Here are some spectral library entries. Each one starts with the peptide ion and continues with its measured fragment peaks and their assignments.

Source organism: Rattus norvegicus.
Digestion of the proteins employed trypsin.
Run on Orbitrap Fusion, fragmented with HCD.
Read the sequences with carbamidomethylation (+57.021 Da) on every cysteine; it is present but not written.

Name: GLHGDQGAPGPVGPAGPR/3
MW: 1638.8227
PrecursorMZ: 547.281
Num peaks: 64
110.071 250 imm. H
120.081 224
127.087 123 int. PG-CO
129.103 89
130.086 70
136.076 64
147.113 85
155.081 311 int. PG
169.133 249 int. PV-CO
175.119 72 y1
197.129 89 int. PV
207.113 49
252.135 49 int. PGP
284.125 57
300.119 45
308.171 82 b3
319.162 56
323.207 170
324.642 70 b7-NH3²⁺
329.192 95 y3
333.154 43 b7²⁺
346.164 80
351.204 93 int. PGPV
375.716 632 y8²⁺
400.230 85 y4
404.229 91 y9²⁺
408.224 45 int. PGPVG
440.236 91
445.708 72 b10²⁺
452.753 809 y10²⁺
480.228 95
489.263 43
489.750 46
497.284 400 y5
514.256 176
514.589 211
520.251 56
537.278 57 y6-NH3
539.304 178
554.305 999 y6
566.234 59
575.802 133
583.235 53
594.219 47
608.280 92 b6
626.327 57
631.313 47
638.375 94
647.283 51 b7-H2O
648.279 101 b7-NH3
653.371 290 y7
665.299 382 b7
697.824 58
708.342 302 a8
718.326 94 b8-H2O
719.311 134 b8-NH3
736.336 940 b8
739.414 81
750.424 477 y8
807.447 596 y9
890.409 287 b10
892.426 48
904.498 606 y10
904.717 50
Assignment confidence: 0.99

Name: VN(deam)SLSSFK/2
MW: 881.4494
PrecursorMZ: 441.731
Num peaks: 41
110.072 22
112.288 14
117.102 19
129.102 47 y1-H2O
130.087 25 y1-NH3
142.123 28
147.113 75 y1
159.076 30
187.144 35
203.065 13 int. N(deam)S
215.103 57 b2
215.137 18
228.136 17
230.114 40
276.173 16 y2-H2O
278.154 15
294.183 60 y2
302.135 24 b3
375.176 22
381.213 56 y3
449.220 19
450.231 17 y4-H2O
454.191 15
468.244 110 y4
472.204 20
554.257 32
570.873 15
581.332 91 y5
612.277 43
619.269 14
668.362 124 y6
670.347 13
748.353 30
749.352 63
765.377 75 y7-H2O
766.370 61 y7-NH3
783.200 23
783.249 19
783.387 999 y7
783.574 27
880.380 39
Assignment confidence: 0.99

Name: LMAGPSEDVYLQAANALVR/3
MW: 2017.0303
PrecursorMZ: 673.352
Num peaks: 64
120.081 59
131.118 42
136.076 833 imm. Y
147.113 37
168.065 39
169.133 289
175.119 167 y1
182.081 39
197.129 75
199.181 53
201.124 43
204.087 60
217.137 283 a2
227.176 52
242.150 144 int. LQ
245.131 151 b2
249.161 67 int. YL-CO
274.188 87 y2
277.155 53 int. YL
290.087 133
316.170 35 b3
342.204 51
378.204 70
387.271 100 y3
405.210 37 int. YLQ
412.743 159
429.162 80 int. PSED
439.195 46
458.307 146 y4
479.250 40
486.186 70
519.297 102
532.236 46
572.352 350 y5
588.781 44
632.382 35
643.389 701 y6
654.357 35
656.291 59
675.369 63
691.287 35 int. PSEDVY
714.263 49
714.425 999 y7
769.358 44
801.341 223 b8
803.800 40
804.466 45
819.358 64
825.463 198 y8-NH3
842.483 784 y8
872.403 45
882.407 93 b9-H2O
900.412 362 b9
932.438 115
938.533 55 y9-NH3
955.566 244 y9
1035.489 45
1045.473 76 b10-H2O
1063.474 334 b10
1065.465 111
1101.588 40
1118.633 163 y10
1176.551 72 b11
1332.739 40 y12
Assignment confidence: 0.99

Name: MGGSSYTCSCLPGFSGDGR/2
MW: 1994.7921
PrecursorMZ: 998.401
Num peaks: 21
115.725 85
126.466 92
138.055 95
204.087 126
228.434 174
232.142 186 y2
316.159 88
345.212 89
404.188 115 y4
491.223 142 y5
792.364 999 y8
811.409 253
905.446 226 y9
948.398 101
1152.511 166 y11
1183.554 195
1184.537 113
1203.505 109
1312.552 288 y12
1413.597 263 y13
1576.669 100 y14
Assignment confidence: 0.99